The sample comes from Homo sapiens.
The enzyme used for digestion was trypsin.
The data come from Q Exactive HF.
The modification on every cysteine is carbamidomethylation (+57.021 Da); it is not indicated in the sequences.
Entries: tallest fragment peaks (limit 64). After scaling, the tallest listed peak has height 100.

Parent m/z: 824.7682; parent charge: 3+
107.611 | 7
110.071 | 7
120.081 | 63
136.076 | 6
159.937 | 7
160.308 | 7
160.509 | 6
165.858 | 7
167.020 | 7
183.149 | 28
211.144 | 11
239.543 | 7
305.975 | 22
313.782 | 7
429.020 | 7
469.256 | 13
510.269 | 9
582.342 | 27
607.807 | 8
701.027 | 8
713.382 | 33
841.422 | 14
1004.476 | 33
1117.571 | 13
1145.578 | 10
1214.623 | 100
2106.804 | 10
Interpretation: FLHAIMPSTFIPLYTMVTFSR
Match confidence: 90%
Chemical formula: C118H178N26O28S2 | Mass error: +3.3 ppm | Intensity explained: 79% | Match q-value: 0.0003 | Organism: Homo sapiens
Annotated peaks: 510.269 (y4+), 841.422 (y7+ +TMV), 1004.476 (y8+ +Y), 1117.571 (y9+ +L), 1214.623 (y10+ +P), 607.807 (y10++), 469.256 (b4+), 582.342 (b5+ +I), 713.382 (b6+ +M), 1145.578 (b10+), 183.149 (internal IP-CO), 211.144 (internal IP), 110.071 (imm(H)), 120.081 (imm(F)), 136.076 (imm(Y))